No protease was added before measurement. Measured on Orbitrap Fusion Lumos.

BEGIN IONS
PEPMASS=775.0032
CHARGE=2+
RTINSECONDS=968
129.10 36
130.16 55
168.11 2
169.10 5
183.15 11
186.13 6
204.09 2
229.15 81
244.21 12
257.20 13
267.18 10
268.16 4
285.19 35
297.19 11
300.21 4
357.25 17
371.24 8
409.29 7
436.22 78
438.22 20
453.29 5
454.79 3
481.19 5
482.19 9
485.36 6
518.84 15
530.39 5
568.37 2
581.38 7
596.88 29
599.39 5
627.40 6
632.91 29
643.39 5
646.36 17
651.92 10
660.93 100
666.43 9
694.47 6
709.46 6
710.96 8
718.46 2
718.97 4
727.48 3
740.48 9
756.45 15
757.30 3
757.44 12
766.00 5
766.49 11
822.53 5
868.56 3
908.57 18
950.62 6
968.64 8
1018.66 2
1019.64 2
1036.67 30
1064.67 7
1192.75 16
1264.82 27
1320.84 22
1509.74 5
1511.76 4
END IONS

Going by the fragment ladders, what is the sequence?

The precursor at m/z 775.0032, charge 2+, has a neutral mass of 1547.992 Da.

y ladder, starting at 19.018 for water plus a proton, read from the C-terminus:
y2 229.15: +210.13 = maybe L/I + P; order not shown
y3 357.25: +128.10 = K
y? 599.39: +242.14 = maybe E + L/I, or K + N; order not shown
y? 727.48: +128.09 = K
y? 968.64: +241.16 = maybe K + L/I, or L/I + Q; order not shown
y? 1264.82: +296.18 = an open gap
Delta mass, final y ion to intact peptide (MH+): 284.18 = maybe K + R, or Q + R; order not shown

b ladder from the N-terminus, baseline proton = 1.007:
b2 186.13: +185.12 = maybe G + K; order not shown
b3 285.19: +99.06 = V
b5 453.29: +168.10 = maybe A + P; order not shown
b6 581.38: +128.09 = K
b7 694.47: +113.09 = L/I
b8 822.53: +128.06 = Q
b9 950.62: +128.09 = K
b? 1064.67: +114.05 = possibly N, or G + G
b? 1192.75: +128.08 = K
b? 1320.84: +128.09 = K
Last b ion to whole peptide (MH+, less water): 210.15 = maybe L/I + P; order not shown

Together the steps give <gap 185.12>V<gap 168.10>KLQK<gap 114.05>KK<gap 210.13>, with each open stretch written as its mass. Mass does not tell L from I, so L stands for either.

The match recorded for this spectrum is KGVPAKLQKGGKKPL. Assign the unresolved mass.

KG weighs 185.116, for the gap of 185.12.
PA weighs 168.090, for the gap of 168.10.
GG weighs 114.043, for the gap of 114.05.
PL weighs 210.137, for the gap of 210.13.
Calculated mass 1547.988 Da; observed 1547.992 Da.

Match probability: 99%
Labelled peaks: y2 (229.15); y3 (357.25); y6 (599.39); y7 (727.48); y9 (968.64); y12 (1264.82); y12^2 (632.91); y14^2 (710.96); b2 (186.13); b3 (285.19); b5 (453.29); b6 (581.38); b7 (694.47); b8 (822.53); b9 (950.62); b11 (1064.67); b12 (1192.75); b12^2 (596.88); b13 (1320.84); b13^2 (660.93); b14^2 (709.46); b2-H2O (168.11); b2-NH3 (169.10); b3-H2O (267.18); b3-NH3 (268.16); b13-H2O^2 (651.92); a3 (257.20); a11 (1036.67); p-H2O^2 (766.00); p-NH3^2 (766.49); PAK internal (297.19)